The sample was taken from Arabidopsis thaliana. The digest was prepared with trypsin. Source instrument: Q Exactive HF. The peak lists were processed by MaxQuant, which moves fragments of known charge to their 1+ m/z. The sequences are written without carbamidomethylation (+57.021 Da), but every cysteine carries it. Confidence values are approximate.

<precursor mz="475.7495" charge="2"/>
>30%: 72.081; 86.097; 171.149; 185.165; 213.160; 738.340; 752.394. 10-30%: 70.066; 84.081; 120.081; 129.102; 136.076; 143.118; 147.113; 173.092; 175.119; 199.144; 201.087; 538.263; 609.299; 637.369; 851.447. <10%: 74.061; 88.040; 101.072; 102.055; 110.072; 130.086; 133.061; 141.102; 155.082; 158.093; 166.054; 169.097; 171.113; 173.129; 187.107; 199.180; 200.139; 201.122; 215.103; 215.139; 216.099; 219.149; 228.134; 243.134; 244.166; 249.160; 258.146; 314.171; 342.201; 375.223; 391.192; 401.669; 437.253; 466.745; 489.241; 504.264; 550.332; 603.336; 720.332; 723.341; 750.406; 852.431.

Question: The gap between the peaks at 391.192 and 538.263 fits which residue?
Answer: The difference is 147.071, which corresponds to phenylalanine (F), residue mass 147.068.

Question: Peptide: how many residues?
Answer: The peptide has 8 residues.

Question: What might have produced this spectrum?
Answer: VLEAFSER - 99%

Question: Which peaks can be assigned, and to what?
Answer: 175.119 is y1+, 391.192 is y3+, 538.263 is y4+, 609.299 is y5+, 738.340 is y6+, 213.160 is b2+, 342.201 is b3+, 158.093 is y1-NH3+, 720.332 is y6-H2O+, 185.165 is a2+, 466.745 is p-H2O++, 173.092 is int EA-CO, 201.087 is int EA, 215.139 is int LE-CO, 243.134 is int LE, 314.171 is int LEA, 72.081 is immonium V, 86.097 is immonium L/I, 102.055 is immonium E, 120.081 is immonium F

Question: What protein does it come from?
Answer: ARF guanine-nucleotide exchange factor GNOM (GN, Q42510), residues 665 to 672; the same sequence is also encoded elsewhere (other genes: 7).

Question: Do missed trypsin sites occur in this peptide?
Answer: Missed sites: 0.